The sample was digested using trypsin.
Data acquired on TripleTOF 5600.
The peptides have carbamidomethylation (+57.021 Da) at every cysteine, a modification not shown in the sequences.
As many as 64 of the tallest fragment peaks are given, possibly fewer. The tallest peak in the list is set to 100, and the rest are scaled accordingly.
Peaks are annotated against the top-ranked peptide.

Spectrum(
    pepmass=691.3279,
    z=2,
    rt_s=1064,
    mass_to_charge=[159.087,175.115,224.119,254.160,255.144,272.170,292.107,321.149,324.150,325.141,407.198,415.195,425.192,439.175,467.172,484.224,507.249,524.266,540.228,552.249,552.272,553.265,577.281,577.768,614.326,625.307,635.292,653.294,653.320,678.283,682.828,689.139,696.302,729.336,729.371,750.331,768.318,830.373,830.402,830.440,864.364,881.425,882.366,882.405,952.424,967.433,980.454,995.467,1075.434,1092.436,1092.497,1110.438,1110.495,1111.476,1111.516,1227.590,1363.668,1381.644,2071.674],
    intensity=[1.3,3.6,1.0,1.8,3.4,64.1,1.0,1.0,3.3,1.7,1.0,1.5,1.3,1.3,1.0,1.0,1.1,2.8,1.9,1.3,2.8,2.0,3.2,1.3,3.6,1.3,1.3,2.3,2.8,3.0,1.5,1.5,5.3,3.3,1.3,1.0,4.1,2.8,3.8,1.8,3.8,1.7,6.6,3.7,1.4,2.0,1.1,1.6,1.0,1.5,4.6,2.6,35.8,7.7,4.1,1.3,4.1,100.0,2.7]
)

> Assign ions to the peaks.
[(272.17, "y2"), (614.33, "y5"), (830.40, "y7"), (484.22, "y8(2+)"), (577.28, "y9(2+)"), (415.20, "b3"), (552.25, "b4"), (653.29, "b5"), (768.32, "b6"), (881.43, "b7"), (995.47, "b8"), (1110.50, "b9"), (254.16, "y2-H2O"), (255.14, "y2-NH3"), (407.20, "y7-NH3(2+)"), (635.29, "b5-H2O"), (750.33, "b6-H2O"), (625.31, "a5"), (682.83, "parent-NH3(2+)"), (1381.64, "parent"), (425.19, "int WHT"), (439.18, "int DWH")]

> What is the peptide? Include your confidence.
IDWHTDLNDPR (confidence 0.99)

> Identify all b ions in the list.
b3, b4, b5, b6, b7, b8 and b9.

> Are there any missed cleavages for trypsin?
Zero missed sites.

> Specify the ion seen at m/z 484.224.
For m/z 484.224, the assignment is y8(2+): the last 8 residues (HTDLNDPR), charge 2+.